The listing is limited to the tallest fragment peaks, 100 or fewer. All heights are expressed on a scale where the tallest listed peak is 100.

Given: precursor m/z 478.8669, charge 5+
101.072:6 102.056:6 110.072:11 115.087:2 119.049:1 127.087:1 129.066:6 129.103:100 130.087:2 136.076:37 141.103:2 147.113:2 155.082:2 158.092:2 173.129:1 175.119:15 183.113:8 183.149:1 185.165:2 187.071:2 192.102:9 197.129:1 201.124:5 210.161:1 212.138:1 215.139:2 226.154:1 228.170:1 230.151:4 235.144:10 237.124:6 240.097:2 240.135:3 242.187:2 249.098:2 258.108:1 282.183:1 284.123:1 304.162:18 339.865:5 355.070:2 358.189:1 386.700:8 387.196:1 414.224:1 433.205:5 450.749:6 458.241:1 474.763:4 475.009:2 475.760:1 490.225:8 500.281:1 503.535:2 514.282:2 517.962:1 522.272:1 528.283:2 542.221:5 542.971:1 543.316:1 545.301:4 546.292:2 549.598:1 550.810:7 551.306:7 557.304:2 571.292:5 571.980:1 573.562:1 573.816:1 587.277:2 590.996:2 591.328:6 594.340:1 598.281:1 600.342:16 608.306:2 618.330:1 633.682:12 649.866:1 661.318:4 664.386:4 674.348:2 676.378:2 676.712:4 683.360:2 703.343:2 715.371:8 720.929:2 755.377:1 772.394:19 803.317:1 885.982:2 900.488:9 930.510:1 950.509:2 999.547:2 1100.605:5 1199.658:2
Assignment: VYTKGAGSGELKVTVKGPKGEER [firm]
Modifications: none; Molecular formula: C104H176N30O34; Calculated mass: 2389.2965 Da; Precursor error: +0.7 ppm; Intensity explained: 54%; Source protein: Filamin-A (FLNA, P21333); Location: 505-527; Order not fixed by the main ion series: V1-T3, G5-A6, G9-E10
Peak assignments:
175.119  y1
304.162  y2
433.205  y3
490.225  y4
618.330  y5
715.371  y6
358.189  y6^2
772.394  y7
386.700  y7^2
900.488  y8
450.749  y8^2
999.547  y9
500.281  y9^2
1100.605  y10
550.810  y10^2
1199.658  y11
600.342  y11^2
664.386  y12^2
720.929  y13^2
542.971  y15^3
571.980  y16^3
885.982  y17^2
590.996  y17^3
633.682  y19^3
676.378  y20^3
158.092  y1-NH3
755.377  y7-NH3
591.328  y11-H2O^2
235.144  a2
101.072  internal-GA-CO
127.087  internal-GP-CO
129.066  internal-GA
155.082  internal-GP
173.129  internal-VT-CO
183.113  internal-VT-H2O
187.071  internal-GE
201.124  internal-VT
212.138  internal-TK-H2O
226.154  internal-PK
228.170  internal-KV
230.151  internal-TK
242.187  internal-LK
102.056  immonium E
136.076  immonium Y
676.712  y20^3 isotope

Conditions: Sample from Homo sapiens. Sample details: material: peripheral blood mononuclear cells; treatment: inflammatory stimulation; extract: cytoplasmic protein fraction; method: Q Exactive, shotgun LC-MS/MS. For digestion, trypsin was used. Fragmentation used: HCD.